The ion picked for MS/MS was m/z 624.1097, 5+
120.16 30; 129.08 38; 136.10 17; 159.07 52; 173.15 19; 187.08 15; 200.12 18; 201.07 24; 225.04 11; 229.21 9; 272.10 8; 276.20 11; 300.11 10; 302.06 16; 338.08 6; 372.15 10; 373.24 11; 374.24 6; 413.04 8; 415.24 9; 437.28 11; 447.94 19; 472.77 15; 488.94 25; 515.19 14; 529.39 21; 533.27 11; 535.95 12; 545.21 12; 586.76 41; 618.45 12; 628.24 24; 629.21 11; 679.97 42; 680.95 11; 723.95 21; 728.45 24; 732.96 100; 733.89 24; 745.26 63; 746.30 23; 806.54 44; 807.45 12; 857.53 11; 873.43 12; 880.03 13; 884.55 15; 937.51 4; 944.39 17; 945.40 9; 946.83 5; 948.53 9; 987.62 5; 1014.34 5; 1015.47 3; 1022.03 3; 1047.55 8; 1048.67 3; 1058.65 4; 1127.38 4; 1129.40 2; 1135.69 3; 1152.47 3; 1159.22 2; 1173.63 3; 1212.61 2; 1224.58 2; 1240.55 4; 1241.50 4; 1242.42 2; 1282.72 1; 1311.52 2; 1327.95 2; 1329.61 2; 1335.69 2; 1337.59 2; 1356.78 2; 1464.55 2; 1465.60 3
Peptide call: HSLLEHSREFLDFFWDIAKPDQETR (prob. 0.99)
Modifications: none
Calculated monoisotopic mass: 3115.5152 Da
Explained intensity: 58%
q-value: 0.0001
Protein: Myb-binding protein 1A (Mybbp1a, Q7TPV4)
Protein positions: 24-48
Organism: Mus musculus
Precursor neutral mass: 3115.512 Da
Stretches of unproven order: H1-S2, L4-E9, F10-L11, P20-D21, Q22-E23, T24-R25
Peaks accounted for:
- y2, 276.20
- y4, 533.27
- y6, 745.26
- y6(2+), 373.24
- y7, 873.43
- y7(2+), 437.28
- y8, 944.39
- y8(2+), 472.77
- y9(2+), 529.39
- y10(2+), 586.76
- y11(2+), 679.97
- y14(2+), 884.55
- y16(2+), 1014.34
- b2, 225.04
- b3, 338.08
- b9(2+), 545.21
- b12(2+), 732.96
- b12(3+), 488.94
- b13(2+), 806.54
- b14(2+), 880.03
- y4-18, 515.19
- b12-18(2+), 723.95
- imm F, 120.16
- imm W, 159.07
- y6 iso1, 746.30
- y8 iso1, 945.40

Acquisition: For digestion, trypsin was used. Which instrument and fragmentation? Orbitrap Fusion and HCD. Fragments were measured at unit resolution, so match them within 0.5 m/z.